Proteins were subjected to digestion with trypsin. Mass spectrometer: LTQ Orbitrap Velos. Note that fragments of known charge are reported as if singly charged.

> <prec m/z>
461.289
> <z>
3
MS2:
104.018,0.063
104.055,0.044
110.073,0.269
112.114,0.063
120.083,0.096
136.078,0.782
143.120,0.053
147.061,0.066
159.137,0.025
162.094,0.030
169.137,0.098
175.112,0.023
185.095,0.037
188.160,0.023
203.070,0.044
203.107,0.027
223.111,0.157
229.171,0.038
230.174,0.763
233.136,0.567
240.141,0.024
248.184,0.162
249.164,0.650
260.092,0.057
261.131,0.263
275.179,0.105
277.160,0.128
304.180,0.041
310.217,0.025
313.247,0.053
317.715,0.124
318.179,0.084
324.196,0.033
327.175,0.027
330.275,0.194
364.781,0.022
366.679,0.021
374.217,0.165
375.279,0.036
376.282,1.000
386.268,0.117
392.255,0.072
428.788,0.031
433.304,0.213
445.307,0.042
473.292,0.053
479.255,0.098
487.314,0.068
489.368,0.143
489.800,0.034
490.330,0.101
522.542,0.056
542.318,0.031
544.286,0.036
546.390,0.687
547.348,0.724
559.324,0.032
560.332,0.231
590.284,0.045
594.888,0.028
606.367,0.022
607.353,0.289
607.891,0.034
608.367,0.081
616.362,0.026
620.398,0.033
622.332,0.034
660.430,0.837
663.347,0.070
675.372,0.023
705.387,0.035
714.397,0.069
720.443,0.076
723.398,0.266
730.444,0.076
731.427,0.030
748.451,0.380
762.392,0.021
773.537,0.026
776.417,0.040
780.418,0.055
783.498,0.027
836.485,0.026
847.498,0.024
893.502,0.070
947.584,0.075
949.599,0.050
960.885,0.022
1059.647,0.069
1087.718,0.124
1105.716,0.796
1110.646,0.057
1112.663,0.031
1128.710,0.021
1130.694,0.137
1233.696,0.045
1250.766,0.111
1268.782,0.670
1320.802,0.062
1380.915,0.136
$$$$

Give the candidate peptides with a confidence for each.
IYK[TMT6plex]SDGIK[TMT6plex] (prob. 90%)

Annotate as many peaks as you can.
y1 376.282; y2 489.368; y3 546.390; y5 748.451; y6 1105.716; y7 1268.782; b2 277.160; b3(2+) 317.715; b5 836.485; b6 893.502; y5-H2O 730.444; y5-NH3 731.427; y7-H2O 1250.766; a2 249.164; internal-SDG 260.092; internal-K[TMT6plex]SD-H2O 542.318; internal-K[TMT6plex]SD 560.332; internal-YK[TMT6plex]S 608.367; internal-YK[TMT6plex]SD 723.398; imm. Y 136.078; tag ion 230.174

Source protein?
ADP/ATP translocase 2 (Slc25a5, P51881), residues 164 to 171.

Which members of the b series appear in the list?
b2, b3, b5 and b6.

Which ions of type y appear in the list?
y1, y2, y3, y5, y6 and y7.